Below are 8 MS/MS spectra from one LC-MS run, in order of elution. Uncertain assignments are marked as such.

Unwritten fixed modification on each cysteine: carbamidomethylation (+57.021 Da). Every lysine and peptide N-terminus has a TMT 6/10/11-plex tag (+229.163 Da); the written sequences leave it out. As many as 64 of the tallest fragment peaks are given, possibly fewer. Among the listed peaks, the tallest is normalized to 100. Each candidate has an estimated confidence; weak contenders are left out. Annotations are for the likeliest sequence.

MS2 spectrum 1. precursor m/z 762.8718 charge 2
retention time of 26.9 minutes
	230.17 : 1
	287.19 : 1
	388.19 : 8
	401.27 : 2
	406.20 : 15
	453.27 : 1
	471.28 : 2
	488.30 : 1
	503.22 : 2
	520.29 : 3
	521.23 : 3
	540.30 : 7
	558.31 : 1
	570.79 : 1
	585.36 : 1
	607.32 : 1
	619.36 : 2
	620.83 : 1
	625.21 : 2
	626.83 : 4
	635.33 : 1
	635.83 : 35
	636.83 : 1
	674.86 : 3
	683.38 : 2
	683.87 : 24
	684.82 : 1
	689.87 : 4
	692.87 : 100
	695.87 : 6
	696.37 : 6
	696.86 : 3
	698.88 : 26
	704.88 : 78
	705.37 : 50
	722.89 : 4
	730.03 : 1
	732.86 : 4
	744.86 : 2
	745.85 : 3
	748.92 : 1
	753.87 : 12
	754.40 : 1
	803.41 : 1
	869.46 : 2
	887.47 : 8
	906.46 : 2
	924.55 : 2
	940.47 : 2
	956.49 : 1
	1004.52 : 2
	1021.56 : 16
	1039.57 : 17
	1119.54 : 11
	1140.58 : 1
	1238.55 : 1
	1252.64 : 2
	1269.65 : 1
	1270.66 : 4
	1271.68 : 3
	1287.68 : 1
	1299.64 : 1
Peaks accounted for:
- 406.20: y4
- 521.23: y5 +D
- 887.47: y8 +PLR
- 1238.55: y11 +PSS(ph)
- 287.19: b1 +G
- 471.28: b3 +PS
- 1004.52: b7
- 1119.54: b8 +D
- 388.19: y4-H2O
- 503.22: y5-H2O
- 869.46: y8-H2O
- 956.49: y9-H3PO4
- 1140.58: y11-H3PO4
- 570.79: y11-H3PO4 2+
- 453.27: b3-H2O
- 540.30: b4-H3PO4
- 1021.56: b8-H3PO4
- 1252.64: b11-H3PO4
- 626.83: b11-H3PO4 2+
- 753.87: p-H2O 2+
- 230.17: tag ion
Possible peptides:
#1 GPSS(ph)PLRDSSGR, probable
Calculated mass: 1523.7296 Da

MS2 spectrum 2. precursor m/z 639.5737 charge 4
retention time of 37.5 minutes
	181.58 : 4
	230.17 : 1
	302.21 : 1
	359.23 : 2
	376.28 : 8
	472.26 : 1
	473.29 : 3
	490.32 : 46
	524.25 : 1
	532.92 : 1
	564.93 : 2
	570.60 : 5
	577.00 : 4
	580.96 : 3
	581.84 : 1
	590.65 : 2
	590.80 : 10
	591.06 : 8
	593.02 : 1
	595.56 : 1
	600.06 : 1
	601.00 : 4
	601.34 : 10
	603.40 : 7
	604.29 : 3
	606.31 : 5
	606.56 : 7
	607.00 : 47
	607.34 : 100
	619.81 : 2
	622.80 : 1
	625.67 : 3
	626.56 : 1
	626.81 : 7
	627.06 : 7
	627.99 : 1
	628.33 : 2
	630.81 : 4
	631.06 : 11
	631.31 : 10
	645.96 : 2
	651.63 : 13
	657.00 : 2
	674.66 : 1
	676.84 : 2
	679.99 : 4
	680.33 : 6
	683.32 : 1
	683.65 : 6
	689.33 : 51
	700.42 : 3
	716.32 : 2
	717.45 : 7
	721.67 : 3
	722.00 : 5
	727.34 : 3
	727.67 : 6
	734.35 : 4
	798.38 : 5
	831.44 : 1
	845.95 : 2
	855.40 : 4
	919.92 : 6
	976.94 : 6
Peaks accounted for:
- 376.28: y1 +K
- 490.32: y2 +N
- 603.40: y3 +I
- 302.21: y3 2+
- 717.45: y4 +N
- 359.23: y4 2+
- 619.81: b8 2+
- 676.84: b9 2+ +N
- 734.35: b10 2+ +D
- 798.38: b11 2+ +Q
- 855.40: b12 2+ +N
- 570.60: b12 3+
- 919.92: b13 2+ +E
- 976.94: b14 2+ +N
- 651.63: b14 3+
- 689.33: b15 3+ +I
- 727.34: b16 3+ +N
- 473.29: y2-NH3
- 700.42: y4-NH3
- 472.26: y6-NH3 2+
- 230.17: tag ion
- 727.67: b16 3+ isotope
Possible peptides:
#1 RRSNSNT(ph)INDQNENINK, possible
#2 RRSNS(ph)NTINDQNENINK, possible
#3 RRS(ph)NSNTINDQNENINK, unlikely
The doubt is over which residue is modified.

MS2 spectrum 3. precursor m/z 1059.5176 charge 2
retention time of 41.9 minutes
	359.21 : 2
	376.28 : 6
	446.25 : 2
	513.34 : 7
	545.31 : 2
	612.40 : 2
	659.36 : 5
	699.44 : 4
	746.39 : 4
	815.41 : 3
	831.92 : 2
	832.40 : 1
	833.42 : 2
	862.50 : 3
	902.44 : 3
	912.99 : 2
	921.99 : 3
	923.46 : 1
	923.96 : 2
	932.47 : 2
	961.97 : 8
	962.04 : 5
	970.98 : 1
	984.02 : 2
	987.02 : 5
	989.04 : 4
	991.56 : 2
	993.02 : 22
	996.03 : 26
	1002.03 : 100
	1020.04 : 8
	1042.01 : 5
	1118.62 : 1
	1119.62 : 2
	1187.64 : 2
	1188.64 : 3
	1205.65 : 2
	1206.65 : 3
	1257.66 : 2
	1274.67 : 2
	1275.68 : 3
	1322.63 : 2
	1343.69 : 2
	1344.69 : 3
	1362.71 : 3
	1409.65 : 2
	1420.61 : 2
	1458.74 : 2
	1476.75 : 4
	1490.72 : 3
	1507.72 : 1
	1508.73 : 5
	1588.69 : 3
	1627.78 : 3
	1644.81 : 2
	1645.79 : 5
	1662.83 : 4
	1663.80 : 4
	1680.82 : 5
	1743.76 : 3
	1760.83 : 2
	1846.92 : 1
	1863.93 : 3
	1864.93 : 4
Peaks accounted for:
- 376.28: y1 +K
- 513.34: y2 +H
- 612.40: y3 +V
- 699.44: y4 +S
- 862.50: y5 +Y
- 1118.62: y7 +QQ
- 359.21: b1 +E
- 446.25: b2 +S
- 545.31: b3 +V
- 659.36: b4 +N
- 746.39: b5 +S
- 833.42: b6 +S
- 1187.64: y8-H3PO4
- 1274.67: y9-H3PO4
- 815.41: b6-H2O
- 902.44: b7-H3PO4
- 1507.72: b12-H3PO4
- 1119.62: y7 isotope
- 1188.64: y8-H3PO4 isotope
Possible peptides:
#1 ESVNSSS(ph)QQYSVHK, likely
#2 ESVNSS(ph)SQQYSVHK, unlikely
The doubt is over which residue is modified.

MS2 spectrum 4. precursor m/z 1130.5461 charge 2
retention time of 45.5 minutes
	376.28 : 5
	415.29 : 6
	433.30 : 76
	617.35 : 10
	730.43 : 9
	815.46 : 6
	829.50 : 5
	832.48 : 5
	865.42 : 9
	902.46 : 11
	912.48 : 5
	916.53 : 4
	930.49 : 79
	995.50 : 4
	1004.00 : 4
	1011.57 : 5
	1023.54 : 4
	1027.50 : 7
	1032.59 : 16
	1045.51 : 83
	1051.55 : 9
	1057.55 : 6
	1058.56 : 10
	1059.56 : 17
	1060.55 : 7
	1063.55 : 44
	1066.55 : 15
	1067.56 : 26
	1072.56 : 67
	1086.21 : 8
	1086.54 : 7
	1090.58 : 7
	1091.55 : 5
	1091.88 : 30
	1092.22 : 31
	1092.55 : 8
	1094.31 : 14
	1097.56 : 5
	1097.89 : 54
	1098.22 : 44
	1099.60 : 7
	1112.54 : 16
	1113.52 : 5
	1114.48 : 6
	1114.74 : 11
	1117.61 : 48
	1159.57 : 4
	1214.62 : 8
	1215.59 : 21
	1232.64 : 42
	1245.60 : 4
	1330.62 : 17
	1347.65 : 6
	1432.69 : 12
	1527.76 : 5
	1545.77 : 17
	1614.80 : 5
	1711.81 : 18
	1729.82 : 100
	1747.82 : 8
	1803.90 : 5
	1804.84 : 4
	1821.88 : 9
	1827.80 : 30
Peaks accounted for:
- 376.28: y1 +K
- 433.30: y2 +G
- 1215.59: y9
- 1330.62: y10 +D
- 815.46: b5
- 930.49: b6 +D
- 1045.51: b7 +D
- 1159.57: b8 +N
- 1432.69: b11 +SSV
- 1545.77: b12 +L
- 1827.80: b14 +S(ph)D
- 415.29: y2-H2O
- 617.35: y4-H3PO4
- 730.43: y5-H3PO4
- 829.50: y6-H3PO4
- 916.53: y7-H3PO4
- 1117.61: y9-H3PO4
- 1232.64: y10-H3PO4
- 1803.90: y15-H3PO4
- 902.46: y15-H3PO4 2+
- 912.48: b6-H2O
- 1027.50: b7-H2O
- 1527.76: b12-H2O
- 1614.80: b13-H3PO4
- 1729.82: b14-H3PO4
- 865.42: b14-H3PO4 2+
Possible peptides:
#1 ERTAQDDNSSVLS(ph)DGK, confident
Calculated mass: 2259.0786 Da

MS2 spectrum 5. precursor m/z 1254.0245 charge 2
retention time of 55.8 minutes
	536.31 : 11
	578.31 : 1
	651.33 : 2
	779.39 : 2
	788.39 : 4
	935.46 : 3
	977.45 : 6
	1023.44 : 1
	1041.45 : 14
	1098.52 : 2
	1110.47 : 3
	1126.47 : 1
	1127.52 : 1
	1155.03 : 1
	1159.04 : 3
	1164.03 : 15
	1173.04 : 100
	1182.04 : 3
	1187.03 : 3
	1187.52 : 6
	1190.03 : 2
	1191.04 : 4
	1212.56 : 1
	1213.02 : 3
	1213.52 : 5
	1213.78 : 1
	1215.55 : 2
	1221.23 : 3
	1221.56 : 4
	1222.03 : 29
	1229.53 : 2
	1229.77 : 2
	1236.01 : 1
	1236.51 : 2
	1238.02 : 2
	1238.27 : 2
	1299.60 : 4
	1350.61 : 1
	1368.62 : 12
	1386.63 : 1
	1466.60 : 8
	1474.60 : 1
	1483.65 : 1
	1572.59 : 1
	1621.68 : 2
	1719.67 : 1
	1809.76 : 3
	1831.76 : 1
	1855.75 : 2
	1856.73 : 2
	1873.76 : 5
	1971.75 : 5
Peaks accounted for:
- 536.31: y2 +CK
- 651.33: y3 +D
- 788.39: y4 +H
- 935.46: y5 +F
- 1098.52: y6 +Y
- 1212.56: y7 +N
- 1299.60: y8 +S
- 1466.60: y9 +S(ph)
- 578.31: b3 +GQY
- 779.39: b5 +SN
- 1041.45: b7 +M(ox)D
- 1572.59: b11
- 1719.67: b12 +F
- 1856.73: b13 +H
- 1971.75: b14 +D
- 1368.62: y9-H3PO4
- 1483.65: y10-H3PO4
- 1831.76: y13-H3PO4
- 977.45: b7-CH4SO
- 1023.44: b7-H2O
- 1110.47: b8-H3PO4
- 1474.60: b11-H3PO4
- 1621.68: b12-H3PO4
- 1873.76: b14-H3PO4
- 1222.03: p-CH4SO 2+
Possible peptides:
#1 GQYSNM(ox)DS(ph)SNYFHDCK, probable
#2 GQYSNM(ox)DSS(ph)NYFHDCK, unlikely
The doubt is over which residue is modified.
Calculated mass: 2506.0336 Da

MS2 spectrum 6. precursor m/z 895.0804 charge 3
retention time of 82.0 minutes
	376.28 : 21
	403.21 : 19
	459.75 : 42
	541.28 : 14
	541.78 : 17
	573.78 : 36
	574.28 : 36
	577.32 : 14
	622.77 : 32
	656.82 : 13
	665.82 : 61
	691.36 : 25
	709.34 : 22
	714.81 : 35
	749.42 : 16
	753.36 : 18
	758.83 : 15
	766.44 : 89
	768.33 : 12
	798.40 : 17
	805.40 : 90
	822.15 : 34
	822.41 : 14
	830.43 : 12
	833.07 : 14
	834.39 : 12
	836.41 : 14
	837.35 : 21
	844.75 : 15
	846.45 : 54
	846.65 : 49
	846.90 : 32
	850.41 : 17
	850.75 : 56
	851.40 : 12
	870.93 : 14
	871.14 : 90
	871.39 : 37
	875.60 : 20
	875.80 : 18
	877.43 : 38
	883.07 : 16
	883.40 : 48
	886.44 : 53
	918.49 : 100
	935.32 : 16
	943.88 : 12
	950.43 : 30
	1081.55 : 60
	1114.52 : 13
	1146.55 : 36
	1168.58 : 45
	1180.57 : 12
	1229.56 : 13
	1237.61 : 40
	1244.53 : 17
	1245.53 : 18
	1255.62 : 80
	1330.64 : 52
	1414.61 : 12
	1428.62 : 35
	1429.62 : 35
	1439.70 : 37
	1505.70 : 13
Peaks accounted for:
- 768.33: y7
- 935.32: y8 +S(ph)
- 1244.53: y11 +PVL
- 622.77: y11 2+
- 1428.62: y13 +PS
- 714.81: y13 2+
- 577.32: b3 +EFA
- 691.36: b4 +N
- 805.40: b5 +N
- 918.49: b6 +I
- 1081.55: b7 +Y
- 1168.58: b8 +S
- 1255.62: b9 +S
- 1439.70: b11 +PS
- 837.35: y8-H3PO4
- 950.43: y9-H3PO4
- 1146.55: y11-H3PO4
- 573.78: y11-H3PO4 2+
- 1330.64: y13-H3PO4
- 665.82: y13-H3PO4 2+
- 709.34: y14-H3PO4 2+
- 834.39: y16-H3PO4 2+
- 1237.61: b9-H2O
- 574.28: y11-H3PO4 2+ isotope
- 1245.53: y11 isotope
- 1429.62: y13 isotope
Possible peptides:
#1 EFANNIYSSPSPVLS(ph)SSHTEHA, likely
#2 EFANNIYSSPSPVLSSS(ph)HTEHA, unlikely
#3 EFANNIYSSPSPVLSS(ph)SHTEHA, unlikely
#4 EFANNIYSSPSPVLSSSHT(ph)EHA, unlikely
The doubt is over which residue is modified.

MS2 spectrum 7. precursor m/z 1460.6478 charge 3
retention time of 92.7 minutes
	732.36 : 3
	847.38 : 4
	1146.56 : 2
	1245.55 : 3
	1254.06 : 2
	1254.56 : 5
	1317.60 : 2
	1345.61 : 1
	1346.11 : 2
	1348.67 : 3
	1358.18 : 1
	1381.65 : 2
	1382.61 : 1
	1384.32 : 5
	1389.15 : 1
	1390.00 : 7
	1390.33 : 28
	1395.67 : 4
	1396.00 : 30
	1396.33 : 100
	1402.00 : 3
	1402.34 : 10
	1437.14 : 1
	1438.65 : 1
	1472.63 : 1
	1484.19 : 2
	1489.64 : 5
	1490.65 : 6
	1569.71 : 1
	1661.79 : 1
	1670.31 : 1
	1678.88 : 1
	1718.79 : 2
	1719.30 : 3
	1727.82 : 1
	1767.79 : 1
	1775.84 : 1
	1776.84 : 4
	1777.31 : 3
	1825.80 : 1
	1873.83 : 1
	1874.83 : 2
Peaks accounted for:
- 1873.83: y14
- 732.36: b4
- 847.38: b5 +D
- 1317.60: b9
- 1489.64: b11 +GD
- 1254.06: b20 2+
- 1146.56: y9-H3PO4
- 1775.84: y14-H3PO4
- 1437.14: y23-H2O 2+
- 1245.55: b20-NH3 2+
- 1490.65: b11 isotope
- 1874.83: y14 isotope
Possible peptides:
#1 INCDDNNLEGDSFNVANRNDS(ph)IVLHGS(ph)NTEEGNK, unlikely
#2 INCDDNNLEGDSFNVANRNDS(ph)IVLHGSNT(ph)EEGNK, unlikely
The doubt is over which residue is modified.

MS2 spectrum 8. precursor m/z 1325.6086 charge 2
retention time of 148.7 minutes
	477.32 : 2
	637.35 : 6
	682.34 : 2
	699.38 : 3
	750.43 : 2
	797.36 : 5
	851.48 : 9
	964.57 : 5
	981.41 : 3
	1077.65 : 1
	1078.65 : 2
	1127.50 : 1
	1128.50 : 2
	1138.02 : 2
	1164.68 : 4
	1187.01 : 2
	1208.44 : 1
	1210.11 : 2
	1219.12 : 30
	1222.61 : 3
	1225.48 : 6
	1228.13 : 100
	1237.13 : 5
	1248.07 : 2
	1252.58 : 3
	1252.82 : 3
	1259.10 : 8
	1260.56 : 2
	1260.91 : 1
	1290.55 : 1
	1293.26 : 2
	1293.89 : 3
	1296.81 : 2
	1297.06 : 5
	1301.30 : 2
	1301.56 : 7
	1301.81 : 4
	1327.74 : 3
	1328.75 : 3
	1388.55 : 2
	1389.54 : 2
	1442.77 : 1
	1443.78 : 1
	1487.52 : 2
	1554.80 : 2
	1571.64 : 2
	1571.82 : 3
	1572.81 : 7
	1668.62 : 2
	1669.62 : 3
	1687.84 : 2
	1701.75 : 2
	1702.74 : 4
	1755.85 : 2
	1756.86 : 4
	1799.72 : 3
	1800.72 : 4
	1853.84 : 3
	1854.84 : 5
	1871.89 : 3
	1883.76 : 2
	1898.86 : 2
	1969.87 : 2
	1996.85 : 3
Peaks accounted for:
- 477.32: y2 +TK
- 637.35: y3 +C
- 750.43: y4 +L
- 851.48: y5 +T
- 964.57: y6 +I
- 1077.65: y7 +I
- 1164.68: y8 +S
- 1327.74: y9 +Y
- 1442.77: y10 +D
- 1571.82: y11 +E
- 1853.84: y13 +S(ph)D
- 682.34: b4
- 797.36: b5 +D
- 1799.72: b13
- 1554.80: y11-NH3
- 1755.85: y13-H3PO4
- 699.38: b5-H3PO4
- 981.41: b7-H3PO4
- 1225.48: b9-H3PO4
- 1388.55: b10-H3PO4
- 1668.62: b12-H2O
- 1701.75: b13-H3PO4
- 1328.75: y9 isotope
- 1443.78: y10 isotope
- 1669.62: b12-H2O isotope
- 1702.74: b13-H3PO4 isotope
- 1800.72: b13 isotope
- 1854.84: y13 isotope
Possible peptides:
#1 S(ph)TLADS(ph)DEDYSIITLCTK, likely
#2 ST(ph)LADS(ph)DEDYSIITLCTK, unlikely
The doubt is over which residue is modified.

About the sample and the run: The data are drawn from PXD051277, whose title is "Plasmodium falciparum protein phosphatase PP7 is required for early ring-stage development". The biological material was derived from Plasmodium falciparum 3D7. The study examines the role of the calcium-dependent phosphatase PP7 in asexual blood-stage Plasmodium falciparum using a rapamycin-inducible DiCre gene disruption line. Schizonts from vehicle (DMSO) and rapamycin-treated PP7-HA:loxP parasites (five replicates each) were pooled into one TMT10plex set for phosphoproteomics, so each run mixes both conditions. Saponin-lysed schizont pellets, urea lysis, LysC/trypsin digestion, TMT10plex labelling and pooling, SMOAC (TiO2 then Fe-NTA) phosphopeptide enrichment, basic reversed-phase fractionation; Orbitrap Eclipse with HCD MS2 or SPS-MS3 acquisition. Recorded for this sample: strain: 3D7 DiCre PP7-HA:loxP; material: schizonts (saponin-lysed parasite pellet); medium: RPMI 1640 with Albumax II in human erythrocytes; extract: SMOAC phosphopeptide enrichment, basic reversed-phase fractionation; tmt channels: vehicle (DMSO) vs rapamycin-induced PP7 disruption, 5 each; fraction: fraction 4. The sample was digested using trypsin. The peptide ions were fragmented by CID; the mass spectrometer was Orbitrap Eclipse.